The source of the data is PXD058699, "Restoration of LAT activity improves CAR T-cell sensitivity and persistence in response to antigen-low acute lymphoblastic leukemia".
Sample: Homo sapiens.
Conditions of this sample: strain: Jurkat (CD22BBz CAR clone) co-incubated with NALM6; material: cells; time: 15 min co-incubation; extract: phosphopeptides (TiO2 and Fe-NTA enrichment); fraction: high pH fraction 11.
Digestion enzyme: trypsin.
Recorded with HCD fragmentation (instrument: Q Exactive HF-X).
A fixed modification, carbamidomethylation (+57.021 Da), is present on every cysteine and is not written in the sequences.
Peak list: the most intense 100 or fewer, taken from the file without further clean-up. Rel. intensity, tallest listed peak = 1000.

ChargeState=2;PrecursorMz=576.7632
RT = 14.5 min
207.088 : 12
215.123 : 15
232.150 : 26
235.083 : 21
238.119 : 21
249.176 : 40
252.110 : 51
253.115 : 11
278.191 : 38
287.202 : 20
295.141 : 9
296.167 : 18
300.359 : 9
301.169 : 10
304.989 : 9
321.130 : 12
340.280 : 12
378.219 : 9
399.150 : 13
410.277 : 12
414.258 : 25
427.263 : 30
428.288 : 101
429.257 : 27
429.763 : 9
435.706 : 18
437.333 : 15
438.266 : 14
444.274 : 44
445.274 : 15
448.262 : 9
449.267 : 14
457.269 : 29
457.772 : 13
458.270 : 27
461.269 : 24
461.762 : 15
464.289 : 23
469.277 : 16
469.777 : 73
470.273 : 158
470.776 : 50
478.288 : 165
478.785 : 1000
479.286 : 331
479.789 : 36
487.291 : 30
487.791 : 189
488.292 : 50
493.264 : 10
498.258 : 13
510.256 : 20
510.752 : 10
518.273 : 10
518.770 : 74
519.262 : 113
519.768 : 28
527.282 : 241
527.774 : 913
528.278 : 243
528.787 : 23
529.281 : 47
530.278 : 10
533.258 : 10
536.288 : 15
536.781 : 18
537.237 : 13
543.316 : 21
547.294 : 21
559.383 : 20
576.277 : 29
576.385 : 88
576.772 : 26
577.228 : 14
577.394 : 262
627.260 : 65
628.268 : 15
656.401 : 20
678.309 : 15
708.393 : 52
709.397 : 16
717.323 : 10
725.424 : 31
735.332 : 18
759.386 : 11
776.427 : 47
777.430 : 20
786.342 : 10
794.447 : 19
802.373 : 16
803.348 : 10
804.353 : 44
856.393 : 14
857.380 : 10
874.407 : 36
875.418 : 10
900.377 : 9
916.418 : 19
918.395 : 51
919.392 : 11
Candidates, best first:
- S(+79.97)R(+6.02)S(+79.97)IDK(+4.03)DR(+6.02)	99%
Modified residues: phosphorylation on S1, a heavy SILAC label on R2, phosphorylation on S3, a SILAC label on K6 and a heavy SILAC label on R8
Cleavages seen: 5 of 7
Taxon: Homo sapiens
Residues the ladder does not order: R2-S3, D7-R8
Interpreted peaks:
232.150 → b2-H3PO4+
296.167 → y2+
399.150 → b3-H3PO4+
410.277 → y3-H2O+
428.288 → y3+
444.274 → y7-H3PO4++
493.264 → y7++
527.774 → p-H3PO4++
528.278 → p-H3PO4++ isotope
543.316 → y4+
627.260 → b5-H3PO4+
628.268 → b5-H3PO4+ isotope
656.401 → y5+
725.424 → y6-H3PO4+
759.386 → b6-H3PO4+
874.407 → b7-H3PO4+
875.418 → b7-H3PO4+ isotope